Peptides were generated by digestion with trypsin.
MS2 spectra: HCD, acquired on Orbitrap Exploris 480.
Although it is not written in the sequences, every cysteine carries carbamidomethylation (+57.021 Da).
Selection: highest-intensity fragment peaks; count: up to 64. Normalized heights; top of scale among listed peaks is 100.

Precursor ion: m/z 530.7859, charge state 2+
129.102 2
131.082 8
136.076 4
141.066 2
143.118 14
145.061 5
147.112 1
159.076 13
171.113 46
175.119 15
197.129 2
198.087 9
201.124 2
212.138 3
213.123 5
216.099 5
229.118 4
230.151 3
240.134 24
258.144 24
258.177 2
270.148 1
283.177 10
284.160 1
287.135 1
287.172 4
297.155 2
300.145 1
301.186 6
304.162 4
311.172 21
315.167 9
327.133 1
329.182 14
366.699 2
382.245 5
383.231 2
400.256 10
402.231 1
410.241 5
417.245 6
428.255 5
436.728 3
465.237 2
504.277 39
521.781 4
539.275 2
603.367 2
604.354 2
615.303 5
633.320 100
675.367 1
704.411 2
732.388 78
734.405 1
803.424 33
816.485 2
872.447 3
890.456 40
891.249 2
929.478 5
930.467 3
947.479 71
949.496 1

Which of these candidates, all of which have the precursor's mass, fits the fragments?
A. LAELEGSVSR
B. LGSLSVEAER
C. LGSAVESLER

LGSAVESLER (C).

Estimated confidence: very strong
Identified fragments:
mz,ion
131.082,int SA-CO
141.066,int SA-H2O
143.118,a2
145.061,int GS
159.076,int SA
171.113,b2
175.119,y1
198.087,int GSA-H2O
201.124,int SL
216.099,int GSA
229.118,int VE
230.151,a3
240.134,b3-H2O
258.144,b3
287.135,y2-NH3
301.186,a4
304.162,y2
311.172,b4-H2O
315.167,int GSAV
329.182,b4
366.699,y6^2
400.256,a5
410.241,b5-H2O
417.245,y3
428.255,b5
436.728,y8-H2O^2
465.237,y9-H2O^2
504.277,y4
521.781,precursor-H2O^2
615.303,y5-H2O
633.320,y5
732.388,y6
803.424,y7
872.447,y8-H2O
890.456,y8
947.479,y9